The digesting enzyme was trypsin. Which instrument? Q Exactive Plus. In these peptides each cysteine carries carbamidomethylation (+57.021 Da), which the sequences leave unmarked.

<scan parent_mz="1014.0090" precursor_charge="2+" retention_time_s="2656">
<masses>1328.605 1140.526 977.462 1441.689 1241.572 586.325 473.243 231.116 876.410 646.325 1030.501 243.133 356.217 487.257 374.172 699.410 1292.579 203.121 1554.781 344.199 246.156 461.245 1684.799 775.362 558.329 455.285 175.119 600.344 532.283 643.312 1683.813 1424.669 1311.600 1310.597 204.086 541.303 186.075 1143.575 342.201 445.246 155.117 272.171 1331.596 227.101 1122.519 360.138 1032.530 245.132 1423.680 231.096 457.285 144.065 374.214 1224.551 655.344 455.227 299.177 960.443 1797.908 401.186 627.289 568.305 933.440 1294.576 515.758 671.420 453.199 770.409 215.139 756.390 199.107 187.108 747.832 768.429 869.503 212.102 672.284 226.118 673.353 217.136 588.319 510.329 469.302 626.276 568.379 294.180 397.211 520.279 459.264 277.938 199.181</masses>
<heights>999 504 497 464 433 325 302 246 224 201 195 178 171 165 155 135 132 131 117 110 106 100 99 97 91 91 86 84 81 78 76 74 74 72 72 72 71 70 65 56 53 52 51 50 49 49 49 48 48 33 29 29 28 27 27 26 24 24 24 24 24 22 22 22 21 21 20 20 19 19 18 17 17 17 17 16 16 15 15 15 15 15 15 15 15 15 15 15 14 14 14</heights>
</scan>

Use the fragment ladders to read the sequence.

Since the precursor at m/z 1014.0090 has charge 2+, its neutral mass is 2026.003 Da.

The y-ion series, read from the C-terminus, with a start of 19.018 (water plus a proton):
y1 175.119: +156.101 = R
y2 246.156: +71.037 = A
y3 374.214: +128.058 = Q
y4 461.245: +87.031 = S
y5 532.283: +71.038 = A
y6 646.325: +114.042 = N
y7 775.362: +129.037 = E
y8 876.410: +101.048 = T
y9 977.462: +101.052 = T
y10 1140.526: +163.064 = Y
y11 1241.572: +101.046 = T
y12 1328.605: +87.033 = S
y13 1441.689: +113.084 = L/I
y14 1554.781: +113.092 = L/I
y15 1683.813: +129.032 = E
Going from the last y ion to the whole peptide (MH+): 343.20 = an unassigned stretch

Reading the b ions from the N-terminus, with a proton (1.007) as the start:
b2 231.116: +230.109 = a gap consistent with E + T, or M + V
b3 344.199: +113.083 = L/I
b4 473.243: +129.044 = E
b5 586.325: +113.082 = L/I
b6 699.410: +113.085 = L/I

That gives (230.109 Da)LELLSTYTTENASQAR; these steps do not settle the rest. L = Leu or Ile.

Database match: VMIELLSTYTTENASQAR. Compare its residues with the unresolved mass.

The gap of 230.109 is VM, calculated 230.109.
Calculated mass 2026.004 Da; observed 2026.003 Da.

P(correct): 99%
Assignments: 175.12 -> y1, 203.12 -> a2, 215.14 -> int(IE-28), 217.14 -> int(MI-28), 231.10 -> int(TE), 231.12 -> b2, 243.13 -> int(IE), 245.13 -> int(MI), 246.16 -> y2, 344.20 -> b3, 356.22 -> int(IEL), 374.17 -> int(MIE), 374.21 -> y3, 445.25 -> a4, 453.20 -> int(STYT), 455.23 -> b4-18, 461.25 -> y4, 469.30 -> int(IELL), 473.24 -> b4, 487.26 -> int(MIEL), 532.28 -> y5, 558.33 -> a5, 586.33 -> b5, 646.33 -> y6, 699.41 -> b6, 768.43 -> b7-18, 775.36 -> y7, 876.41 -> y8, 960.44 -> y9-17, 977.46 -> y9, 1122.52 -> y10-18, 1140.53 -> y10, 1224.55 -> y11-17, 1241.57 -> y11, 1310.60 -> y12-18, 1311.60 -> y12-18+i, 1328.61 -> y12, 1423.68 -> y13-18, 1424.67 -> y13-17, 1441.69 -> y13, 1554.78 -> y14, 1683.81 -> y15